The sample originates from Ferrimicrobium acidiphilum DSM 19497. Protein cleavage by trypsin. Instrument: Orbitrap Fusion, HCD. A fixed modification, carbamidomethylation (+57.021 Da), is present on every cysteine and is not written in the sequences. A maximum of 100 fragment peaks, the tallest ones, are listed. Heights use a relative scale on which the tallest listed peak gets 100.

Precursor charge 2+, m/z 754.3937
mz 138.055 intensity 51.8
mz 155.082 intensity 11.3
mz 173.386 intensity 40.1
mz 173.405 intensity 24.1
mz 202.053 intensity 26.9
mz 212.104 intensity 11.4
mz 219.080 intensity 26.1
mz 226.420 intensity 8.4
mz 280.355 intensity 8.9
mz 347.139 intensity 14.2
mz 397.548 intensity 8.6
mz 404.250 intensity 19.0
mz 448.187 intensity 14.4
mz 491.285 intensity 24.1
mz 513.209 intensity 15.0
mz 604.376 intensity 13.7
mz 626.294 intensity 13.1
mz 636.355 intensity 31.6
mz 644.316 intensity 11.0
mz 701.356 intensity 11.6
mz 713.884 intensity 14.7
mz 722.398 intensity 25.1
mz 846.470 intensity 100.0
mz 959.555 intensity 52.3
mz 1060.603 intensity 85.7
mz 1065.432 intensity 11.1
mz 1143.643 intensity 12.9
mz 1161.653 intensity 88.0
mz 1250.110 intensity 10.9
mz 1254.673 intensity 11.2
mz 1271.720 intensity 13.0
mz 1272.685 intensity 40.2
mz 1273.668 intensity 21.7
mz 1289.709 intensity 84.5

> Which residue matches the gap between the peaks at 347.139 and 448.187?
The spacing comes out at 101.048. That corresponds to threonine (T), residue mass 101.048.

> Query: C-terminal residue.
Lysine [K].

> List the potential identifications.
AM(ox)QTTINQLSSGLK
Confidence: 0.99

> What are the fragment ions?
155.082 = b2-CH4SO, 219.080 = b2, 347.139 = b3, 404.250 = y4, 448.187 = b4, 491.285 = y5, 636.355 = y12-H2O 2+, 722.398 = p-CH4SO 2+, 846.470 = y8, 959.555 = y9, 1060.603 = y10, 1143.643 = y11-H2O, 1161.653 = y11, 1272.685 = y12-NH3, 1289.709 = y12

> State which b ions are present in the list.
b2, b3 and b4.